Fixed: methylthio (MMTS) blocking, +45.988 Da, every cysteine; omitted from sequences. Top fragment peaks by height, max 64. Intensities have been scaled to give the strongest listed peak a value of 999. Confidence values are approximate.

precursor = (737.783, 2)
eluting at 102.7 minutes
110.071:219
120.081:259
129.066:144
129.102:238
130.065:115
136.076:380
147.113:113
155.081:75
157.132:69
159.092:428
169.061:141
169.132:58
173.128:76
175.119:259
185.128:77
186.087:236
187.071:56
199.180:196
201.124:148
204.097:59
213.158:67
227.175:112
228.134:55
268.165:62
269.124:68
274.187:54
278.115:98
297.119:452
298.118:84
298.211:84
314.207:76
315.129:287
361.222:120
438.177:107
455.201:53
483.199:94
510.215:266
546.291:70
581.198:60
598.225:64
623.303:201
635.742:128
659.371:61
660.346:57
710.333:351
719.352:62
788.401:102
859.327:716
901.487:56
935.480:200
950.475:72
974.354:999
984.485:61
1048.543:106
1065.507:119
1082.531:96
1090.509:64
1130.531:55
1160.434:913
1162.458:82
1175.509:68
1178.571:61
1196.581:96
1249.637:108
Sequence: EGQWDCSLCSVR
Estimated confidence: 0.99
Formula: C58H91N17O20S4
Backbone bonds with an ion: 10 of 11
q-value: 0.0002
From protein: E3 SUMO-protein ligase RanBP2 (Ranbp2, A0A8I5YC36)
Species: Rattus norvegicus
Neutral mass: 1473.551 Da
Peak labels: imm. W 159.09, b2-H2O+ 169.06, int(SL-CO) 173.13, y1+ 175.12, int(GQ) 186.09, b2+ 187.07, int(SL) 201.12, y2+ 274.19, b3-H2O+ 297.12, b3+ 315.13, y3+ 361.22, b4-H2O+ 483.20, y4+ 510.22, b5-H2O+ 598.23, y5+ 623.30, y10-H2O++ 635.74, y6+ 710.33, y7+ 859.33, y8+ 974.35, y9+ 1160.43

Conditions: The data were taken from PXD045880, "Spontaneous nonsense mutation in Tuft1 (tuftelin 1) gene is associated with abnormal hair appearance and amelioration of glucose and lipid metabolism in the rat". Taxonomy: Rattus norvegicus. Experimental condition: strain: BXH6 recombinant inbred; material: liver; genotype: wild type. Proteins were subjected to digestion with trypsin. Fragmentation: HCD; instrument: Orbitrap Exploris 480.